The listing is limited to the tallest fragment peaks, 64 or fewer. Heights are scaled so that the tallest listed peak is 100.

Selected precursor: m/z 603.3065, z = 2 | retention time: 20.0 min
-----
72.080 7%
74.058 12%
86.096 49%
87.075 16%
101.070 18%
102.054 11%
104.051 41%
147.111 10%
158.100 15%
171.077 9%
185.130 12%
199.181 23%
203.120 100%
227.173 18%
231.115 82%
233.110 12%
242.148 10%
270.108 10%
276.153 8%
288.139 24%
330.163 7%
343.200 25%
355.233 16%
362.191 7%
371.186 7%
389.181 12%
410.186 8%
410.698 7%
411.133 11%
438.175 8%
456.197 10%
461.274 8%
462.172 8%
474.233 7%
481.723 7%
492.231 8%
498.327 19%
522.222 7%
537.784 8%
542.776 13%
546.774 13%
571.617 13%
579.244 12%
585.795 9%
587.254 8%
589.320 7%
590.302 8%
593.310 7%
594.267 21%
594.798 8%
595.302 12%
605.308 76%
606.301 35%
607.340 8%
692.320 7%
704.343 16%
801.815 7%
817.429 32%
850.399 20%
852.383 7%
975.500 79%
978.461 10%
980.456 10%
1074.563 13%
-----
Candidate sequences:
1. MVGTIDEALEK | 0.99
Modifications: none
Calculated mass: 1204.6009 Da
Error: -2.1 ppm
Backbone bonds with an ion: 8 of 10
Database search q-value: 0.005
Observed mass: 1204.598 Da
Cleavage: one end was not made by the enzyme
Stretches of unproven order: E7-L9
Explained peaks:
  72.080 imm V
  86.096 imm L/I
  102.054 imm E
  104.051 imm M
  147.111 y1
  203.120 a2
  231.115 b2
  276.153 y2
  288.139 b3
  330.163 int. TID
  389.181 b4
  537.784 y10(2+)
  589.320 y5
  594.798 precursor-NH3(2+)
  595.302 precursor-NH3(2+) isotope
  704.343 y6
  817.429 y7
  975.500 y9
  1074.563 y10

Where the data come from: The sample was obtained from Methylotuvimicrobium alcaliphilum 20Z. The protease here was trypsin. The experiment used 6550 iFunnel Q-TOF LC/MS as its mass spectrometer.